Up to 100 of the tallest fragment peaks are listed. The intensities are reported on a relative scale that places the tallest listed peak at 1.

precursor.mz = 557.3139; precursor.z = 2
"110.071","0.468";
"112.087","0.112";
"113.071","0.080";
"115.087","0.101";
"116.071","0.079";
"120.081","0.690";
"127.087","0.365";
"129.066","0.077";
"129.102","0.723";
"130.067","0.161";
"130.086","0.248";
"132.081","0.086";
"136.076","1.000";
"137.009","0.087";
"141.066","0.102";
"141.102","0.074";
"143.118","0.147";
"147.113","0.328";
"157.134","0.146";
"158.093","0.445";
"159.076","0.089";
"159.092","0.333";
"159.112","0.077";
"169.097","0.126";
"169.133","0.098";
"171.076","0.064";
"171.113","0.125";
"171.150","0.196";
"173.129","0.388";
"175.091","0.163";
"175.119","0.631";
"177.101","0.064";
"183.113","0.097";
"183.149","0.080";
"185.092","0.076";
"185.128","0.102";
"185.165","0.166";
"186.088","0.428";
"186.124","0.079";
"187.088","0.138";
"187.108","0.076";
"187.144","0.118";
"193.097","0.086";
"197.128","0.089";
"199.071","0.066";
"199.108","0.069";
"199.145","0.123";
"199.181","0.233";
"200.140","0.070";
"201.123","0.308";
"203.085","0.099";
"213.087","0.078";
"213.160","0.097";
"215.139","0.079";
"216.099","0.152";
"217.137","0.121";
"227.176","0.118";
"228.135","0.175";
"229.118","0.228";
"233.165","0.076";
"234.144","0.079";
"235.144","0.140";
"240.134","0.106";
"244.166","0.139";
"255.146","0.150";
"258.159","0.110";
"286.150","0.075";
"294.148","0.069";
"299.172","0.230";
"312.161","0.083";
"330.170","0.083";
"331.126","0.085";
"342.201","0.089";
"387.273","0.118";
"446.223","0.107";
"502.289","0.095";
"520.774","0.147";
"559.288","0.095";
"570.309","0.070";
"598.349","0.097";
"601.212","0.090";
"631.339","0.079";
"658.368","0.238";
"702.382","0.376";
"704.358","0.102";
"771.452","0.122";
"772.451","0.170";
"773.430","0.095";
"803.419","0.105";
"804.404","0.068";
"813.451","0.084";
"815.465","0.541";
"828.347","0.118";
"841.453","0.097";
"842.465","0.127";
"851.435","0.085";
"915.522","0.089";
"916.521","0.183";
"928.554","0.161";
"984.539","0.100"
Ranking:
- NAILAEDLVR, 99%
Calculated mass: 1112.6190 Da; Error: -5.1 ppm; Matched intensity: 19%; Bond coverage: 6 of 9; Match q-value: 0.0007; Precursor neutral mass: 1112.613 Da; Order not shown by the fragments: N1-A2, E6-D7, L8-V9
Interpreted peaks: y1 (175.119), y7 (815.465), a2 (158.093), b2 (186.088), y6 (702.382), b3 (299.172), y8 (928.554), y3 (387.273), R-NH3 immonium (112.087), y5 (631.339)

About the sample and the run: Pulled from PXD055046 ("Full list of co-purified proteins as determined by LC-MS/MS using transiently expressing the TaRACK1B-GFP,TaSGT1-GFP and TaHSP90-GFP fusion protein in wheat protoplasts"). Taxon: Triticum aestivum. The sample: material: protoplasts; genotype: transient expression of TaSGT1-GFP; treatment: bait TaSGT1-GFP; time: 16 h after transfection; extract: immunoprecipitation eluate. The proteins were cleaved with trypsin. Fragmentation method: HCD.